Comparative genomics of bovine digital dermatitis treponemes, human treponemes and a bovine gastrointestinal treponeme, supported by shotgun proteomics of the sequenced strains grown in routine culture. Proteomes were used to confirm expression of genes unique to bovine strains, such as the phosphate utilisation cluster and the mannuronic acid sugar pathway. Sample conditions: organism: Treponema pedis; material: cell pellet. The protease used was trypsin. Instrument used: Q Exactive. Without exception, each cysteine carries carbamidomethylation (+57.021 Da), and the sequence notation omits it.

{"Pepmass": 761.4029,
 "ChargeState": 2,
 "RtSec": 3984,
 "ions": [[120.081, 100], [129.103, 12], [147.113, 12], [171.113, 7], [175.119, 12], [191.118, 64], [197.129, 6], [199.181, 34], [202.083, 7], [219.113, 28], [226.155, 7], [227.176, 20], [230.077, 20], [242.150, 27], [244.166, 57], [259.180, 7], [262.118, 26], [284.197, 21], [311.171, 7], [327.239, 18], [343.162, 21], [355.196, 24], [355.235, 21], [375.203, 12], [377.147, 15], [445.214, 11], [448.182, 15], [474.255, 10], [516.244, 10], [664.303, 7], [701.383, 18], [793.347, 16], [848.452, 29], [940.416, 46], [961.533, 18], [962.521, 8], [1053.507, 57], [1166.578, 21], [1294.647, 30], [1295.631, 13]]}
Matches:
* AFNDLLFNLTEPK (near certain)
Monoisotopic mass: 1520.7875 Da | Intensity explained: 55% | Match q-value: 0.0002 | Neutral mass: 1520.791 Da | Order taken from the database: A1-F2, N3-D4, N8-L9, T10-E11
Annotation: 147.113 -> y1+ +K, 244.166 -> y2+ +P, 474.255 -> y4+ +TE, 701.383 -> y6+ +NL, 848.452 -> y7+ +F, 961.533 -> y8+ +L, 219.113 -> b2+ +AF, 448.182 -> b4+ +ND, 129.103 -> y1-H2O+, 226.155 -> y2-H2O+, 355.196 -> y3-H2O+, 191.118 -> a2+, 202.083 -> ND-CO internal, 230.077 -> ND internal, 262.118 -> FN internal, 343.162 -> NDL internal, 375.203 -> LFN internal, 377.147 -> FND internal, 120.081 -> F immonium
Probably mixed in: ILGAILFEQTMER (2+, m/z 760.91): 175.119 -> y1+, 227.176 -> b2+, 284.197 -> b3+, 355.235 -> b4+, 664.303 -> y5+, 793.347 -> y6+, 940.416 -> y7+, 1053.507 -> y8+, 1294.647 -> y11+